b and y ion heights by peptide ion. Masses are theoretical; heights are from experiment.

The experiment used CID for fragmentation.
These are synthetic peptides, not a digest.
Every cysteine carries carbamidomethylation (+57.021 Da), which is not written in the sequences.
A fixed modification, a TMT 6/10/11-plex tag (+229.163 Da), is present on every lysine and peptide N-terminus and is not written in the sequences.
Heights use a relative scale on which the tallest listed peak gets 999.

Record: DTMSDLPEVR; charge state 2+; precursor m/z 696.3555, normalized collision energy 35
274.1874 210 y(2)
345.1971 40 b(1)
446.2448 20 b(2)
500.2827 50 y(4)
577.2853 30 b(3)
613.3668 929 y(5)
664.3173 40 b(4)
779.3443 999 b(5)
815.4258 20 y(7)
892.4283 170 b(6)
946.4662 20 y(8)
1047.5139 90 y(9)
1118.5237 310 b(8)
1217.5922 50 b(9)

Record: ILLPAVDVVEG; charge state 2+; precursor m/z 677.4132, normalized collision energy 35
205.0819 125 y(2)
304.1503 125 y(3)
343.2543 125 b(1)
403.2187 62 y(4)
456.3383 250 b(2)
518.2457 437 y(5)
569.4224 999 b(3)
617.3141 250 y(6)
666.4752 125 b(4)
688.3512 62 y(7)
737.5123 62 b(5)
785.4039 375 y(8)
836.5807 749 b(6)
898.4880 125 y(9)
951.6076 562 b(7)
1011.5721 250 y(10)
1050.6760 999 b(8)
1149.7445 437 b(9)

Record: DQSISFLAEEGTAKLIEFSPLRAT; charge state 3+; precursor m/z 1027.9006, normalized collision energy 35
345.1971 120 b(1)
347.2037 10 y(3)
473.2557 90 b(2)
557.3406 110 y(5)
560.2878 160 b(3)
644.3726 120 y(6)
673.3718 170 b(4)
752.4584 100 y(11) 2+
760.4039 200 b(5)
787.9770 90 y(12) 2+
791.4410 460 y(7)
838.5009 60 y(13) 2+
867.0116 609 y(14) 2+
907.4723 300 b(6)
920.4836 270 y(8)
931.5329 370 y(15) 2+
968.5250 569 b(14) 2+
996.0542 270 y(16) 2+
1020.5563 10 b(7)
1033.5676 100 y(9)
1081.6091 370 b(16) 2+
1088.1147 220 y(18) 2+
1091.5934 160 b(8)
1146.6517 999 y(10)
1161.6489 210 y(19) 2+
1205.1650 420 y(20) 2+
1219.6646 230 b(18) 2+
1220.6360 260 b(9)
1261.7070 60 y(21) 2+
1263.1807 270 b(19) 2+
1305.2230 160 y(22) 2+
1311.7070 20 b(20) 2+
1349.6786 200 b(10)
1368.2490 90 b(21) 2+
1369.2523 280 y(23) 2+
1406.7001 50 b(11)
1446.2996 30 b(22) 2+
1503.9097 70 y(11)
1507.7478 30 b(12)
1574.9468 70 y(12)
1578.7849 40 b(13)
1675.9944 10 y(13)
1733.0159 50 y(14)
1862.0585 30 y(15)
1991.1011 20 y(16)

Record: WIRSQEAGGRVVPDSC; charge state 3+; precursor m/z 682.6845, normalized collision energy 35
266.0805 333 y(2)
416.2495 167 b(1)
478.1602 832 y(4)
515.2876 832 b(6) 2+
529.3336 167 b(2)
550.8062 167 b(7) 2+
579.3169 167 b(8) 2+
607.8276 167 b(9) 2+
735.4124 333 b(11) 2+
784.9466 666 b(12) 2+
815.9019 333 y(15) 2+
890.9865 666 b(14) 2+
934.5024 333 b(15) 2+
946.4411 999 y(9)
1017.4782 500 y(10)